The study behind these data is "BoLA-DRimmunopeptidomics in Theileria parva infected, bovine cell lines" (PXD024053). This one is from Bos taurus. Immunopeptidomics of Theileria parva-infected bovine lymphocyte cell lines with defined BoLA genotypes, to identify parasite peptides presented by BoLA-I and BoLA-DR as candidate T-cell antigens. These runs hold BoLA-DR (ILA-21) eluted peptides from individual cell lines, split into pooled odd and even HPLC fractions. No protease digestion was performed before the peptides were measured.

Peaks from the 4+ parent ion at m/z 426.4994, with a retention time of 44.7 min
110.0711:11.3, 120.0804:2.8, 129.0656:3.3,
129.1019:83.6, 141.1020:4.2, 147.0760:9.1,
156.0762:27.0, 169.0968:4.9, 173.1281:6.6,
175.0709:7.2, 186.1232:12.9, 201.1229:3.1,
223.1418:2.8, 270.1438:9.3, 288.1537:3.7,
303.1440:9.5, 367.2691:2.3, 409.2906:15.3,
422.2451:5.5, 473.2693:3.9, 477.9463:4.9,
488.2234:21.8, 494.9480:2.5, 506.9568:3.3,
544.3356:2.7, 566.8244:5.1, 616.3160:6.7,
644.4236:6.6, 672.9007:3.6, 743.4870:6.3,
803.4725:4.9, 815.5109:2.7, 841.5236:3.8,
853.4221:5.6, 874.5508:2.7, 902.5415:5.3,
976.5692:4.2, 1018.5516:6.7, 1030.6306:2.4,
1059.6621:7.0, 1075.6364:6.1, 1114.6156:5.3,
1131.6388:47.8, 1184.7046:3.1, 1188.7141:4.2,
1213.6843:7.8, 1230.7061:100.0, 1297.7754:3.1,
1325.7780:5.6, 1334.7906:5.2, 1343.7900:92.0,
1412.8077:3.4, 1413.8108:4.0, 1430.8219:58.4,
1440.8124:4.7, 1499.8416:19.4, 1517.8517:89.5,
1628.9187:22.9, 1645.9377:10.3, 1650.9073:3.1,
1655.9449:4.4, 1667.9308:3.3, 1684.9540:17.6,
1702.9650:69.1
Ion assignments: y10 (1230.7061) | y11 (1343.7900) | y13 (1517.8517) | precursor (1702.9650) | y12 (1430.8219) | y9 (1131.6388) | y1 (156.0762) | y14-NH3 (1628.9187) | y4 (488.2234) | y13-H2O (1499.8416) | b2 (186.1232) | immonium H (110.0711) | y14 (1645.9377) | y2 (303.1440) | internal SS-CO (147.0760) | y10-NH3 (1213.6843) | internal SS (175.0709) | y8 (1018.5516) | y5 (616.3160) | internal SL-CO (173.1281) | precursor-NH3^4 (422.2451) | y9-NH3 (1114.6156) | b2-NH3 (169.0968) | y12-H2O iso1 (1413.8108) | b5 (473.2693) | b8 (841.5236) | y7^3 (288.1537) | y12-H2O (1412.8077) | internal SL (201.1229) | immonium F (120.0804) | b10^2 (544.3356)
Proposed peptide: GKSSLVLRFVKGQFH - 99%
Theoretical neutral mass: 1701.9679 Da
Bonds covered: 12 of 14
Observed mass: 1701.968 Da
Residues whose order the peaks leave open: F9-V10, G12-Q13